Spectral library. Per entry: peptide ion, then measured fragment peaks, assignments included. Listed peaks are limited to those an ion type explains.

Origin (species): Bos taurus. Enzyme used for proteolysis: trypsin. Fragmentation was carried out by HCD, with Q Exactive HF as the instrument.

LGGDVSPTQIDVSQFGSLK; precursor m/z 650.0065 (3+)
147.11:34 y1
171.11:17 b2
260.20:15 y2
343.16:14 b4
404.25:19 y4
442.23:15 b5
529.26:19 b6
551.32:37 y5
555.28:19 int(PTQID)
679.38:16 y6
766.41:100 y7
855.42:35 b9
865.48:31 y8
980.51:85 y9
1083.53:17 b11
1093.58:29 y10
P(correct): 99%

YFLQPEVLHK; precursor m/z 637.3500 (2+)
147.11:16 y1
283.14:78 a2
284.17:13 y2
311.14:66 b2
326.17:5 int(PEV)
361.71:6 y6++
397.25:7 y3
417.23:5 y7-NH3++
424.22:14 b3
496.33:5 y4
576.31:11 int(PEVLH)
722.42:100 y6
832.47:10 y7-H2O
833.45:24 y7-NH3
850.48:7 y7
963.56:30 y8
P(correct): 99%

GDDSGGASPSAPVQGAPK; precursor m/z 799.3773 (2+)
244.17:14 y2
273.12:9 int(SGGA)
372.22:8 y4
476.26:9 y10++
500.28:7 y5
542.18:10 b7-H2O
560.20:8 b7
629.21:14 b8-H2O
647.22:15 b8
696.40:30 y7
767.44:10 y8
854.46:7 y9
884.33:6 b11-H2O
951.53:100 y10
1038.56:42 y11
1109.59:10 y12
1166.63:7 y13
P(correct): 99%

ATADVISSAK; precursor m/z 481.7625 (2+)
145.10:57 a2
147.11:15 y1
155.08:34 b2-H2O
159.08:8 int(SA)
173.09:43 b2
185.17:14 int(VI-CO)
187.07:5 int(AD)
201.12:5 y2-NH3
213.16:8 int(VI)
218.15:10 y2
226.12:20 b3-H2O
286.14:9 int(ADV)
288.12:11 int(TAD)
305.18:11 y3
359.16:9 b4
392.21:32 y4
505.30:44 y5
604.37:28 y6
719.40:60 y7
790.43:100 y8
891.47:9 y9
P(correct): 99%

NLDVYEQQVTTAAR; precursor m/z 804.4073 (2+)
175.12:12 y1
200.14:52 a2
211.11:13 b2-NH3
228.13:83 b2
246.16:8 y2
317.19:8 y3
326.13:6 b3-NH3
343.16:56 b3
414.23:8 a4
418.24:15 y4
425.20:10 b4-NH3
442.23:20 b4
519.29:23 y5
618.36:15 y6
746.41:30 y7
874.47:37 y8
1003.51:52 y9
1166.58:100 y10
1265.65:17 y11
1380.68:35 y12
P(correct): 99%